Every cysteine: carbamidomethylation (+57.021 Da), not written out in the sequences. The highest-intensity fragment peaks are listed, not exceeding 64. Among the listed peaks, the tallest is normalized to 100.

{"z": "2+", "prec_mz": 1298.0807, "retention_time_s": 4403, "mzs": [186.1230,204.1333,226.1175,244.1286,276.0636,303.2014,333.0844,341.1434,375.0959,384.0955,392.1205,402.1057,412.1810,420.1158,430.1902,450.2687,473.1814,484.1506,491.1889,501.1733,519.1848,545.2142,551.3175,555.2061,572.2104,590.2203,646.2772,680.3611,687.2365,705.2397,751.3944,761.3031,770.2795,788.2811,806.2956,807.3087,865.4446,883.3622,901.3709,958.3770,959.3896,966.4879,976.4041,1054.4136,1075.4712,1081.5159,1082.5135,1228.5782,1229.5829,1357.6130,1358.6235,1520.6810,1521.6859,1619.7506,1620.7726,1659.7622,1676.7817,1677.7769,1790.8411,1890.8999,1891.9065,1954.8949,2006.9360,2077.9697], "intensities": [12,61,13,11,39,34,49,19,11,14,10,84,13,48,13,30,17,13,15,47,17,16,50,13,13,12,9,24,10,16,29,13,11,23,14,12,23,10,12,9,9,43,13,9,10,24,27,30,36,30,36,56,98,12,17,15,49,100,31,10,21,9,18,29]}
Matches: {"CDGSVADTLGVYEFDTNAETFVGK": "almost certain"}
Molecular formula: C112H167N27O42S | Mass error: -0.5 ppm | Share of listed intensity explained: 75% | Source protein: Iron starvation induced protein (ISIP1, B7GA90)
Interpreted peaks:
186.12 → y2-H2O
204.13 → y2
226.12 → int(GSV-H2O)
244.13 → int(GSV)
276.06 → b2
303.20 → y3
333.08 → b3
392.12 → a4
402.11 → b4-H2O
420.12 → b4
450.27 → y4
491.19 → a5
501.17 → b5-H2O
519.18 → b5
551.32 → y5
555.21 → int(YEFD)
572.21 → b6-H2O
590.22 → b6
680.36 → y6
687.24 → b7-H2O
705.24 → b7
751.39 → y7
788.28 → b8-H2O
806.30 → b8
865.44 → y8
901.37 → b9-H2O
966.49 → y9
976.40 → b10
1075.47 → b11
1081.52 → y10
1082.51 → y10 M+1
1228.58 → y11
1229.58 → y11 M+1
1357.61 → y12
1358.62 → y12 M+1
1520.68 → y13
1521.69 → y13 M+1
1619.75 → y14
1659.76 → y15-NH3
1676.78 → y15
1890.90 → y17
1891.91 → y17 M+1

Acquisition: The sample derives from Phaeodactylum tricornutum. Sample details: material: cells. Enzyme used for proteolysis: trypsin. The instrument was Q Exactive Plus.